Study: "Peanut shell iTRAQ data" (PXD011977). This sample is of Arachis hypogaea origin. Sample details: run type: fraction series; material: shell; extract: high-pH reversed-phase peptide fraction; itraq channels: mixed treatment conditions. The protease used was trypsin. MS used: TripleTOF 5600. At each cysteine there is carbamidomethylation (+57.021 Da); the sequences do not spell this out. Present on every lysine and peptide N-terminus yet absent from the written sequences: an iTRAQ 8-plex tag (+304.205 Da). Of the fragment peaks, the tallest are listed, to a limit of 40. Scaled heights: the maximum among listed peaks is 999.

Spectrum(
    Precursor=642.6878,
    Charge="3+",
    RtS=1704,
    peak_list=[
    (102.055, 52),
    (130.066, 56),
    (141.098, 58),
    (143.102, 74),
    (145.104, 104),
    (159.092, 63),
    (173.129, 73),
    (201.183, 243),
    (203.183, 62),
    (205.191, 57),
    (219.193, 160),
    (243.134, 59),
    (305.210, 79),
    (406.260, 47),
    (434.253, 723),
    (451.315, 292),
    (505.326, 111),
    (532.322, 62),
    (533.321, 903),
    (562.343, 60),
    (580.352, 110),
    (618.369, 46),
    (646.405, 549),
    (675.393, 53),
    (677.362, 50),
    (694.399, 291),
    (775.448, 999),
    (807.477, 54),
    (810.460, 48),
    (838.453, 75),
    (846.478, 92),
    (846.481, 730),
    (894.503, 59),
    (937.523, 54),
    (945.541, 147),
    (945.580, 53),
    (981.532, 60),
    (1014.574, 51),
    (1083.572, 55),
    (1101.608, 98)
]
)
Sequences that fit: {"EVIEAVSSINEK": "99%"}
Mods: only the fixed ones; Molecular formula: C70[13C]14H144N20[15N]2O28; Calculated monoisotopic mass: 1925.0931 Da; Error: -26.7 ppm; Explained intensity: 79%; Bonds covered: 11 of 11; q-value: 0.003; Precursor neutral mass: 1925.042 Da; Order not shown by the fragments: none
Peak labels:
imm(E)	102.055
internal-IE	243.134
tag ion	305.210
a1	406.260
b1	434.253
y1	451.315
a2	505.326
b2	533.321
y2-H2O	562.343
y2	580.352
b3	646.405
y3-NH3	677.362
y3	694.399
b4	775.448
y4	807.477
b5	846.481
y5	894.503
b6	945.541
y6	981.532
b7-H2O	1014.574
b8-H2O	1101.608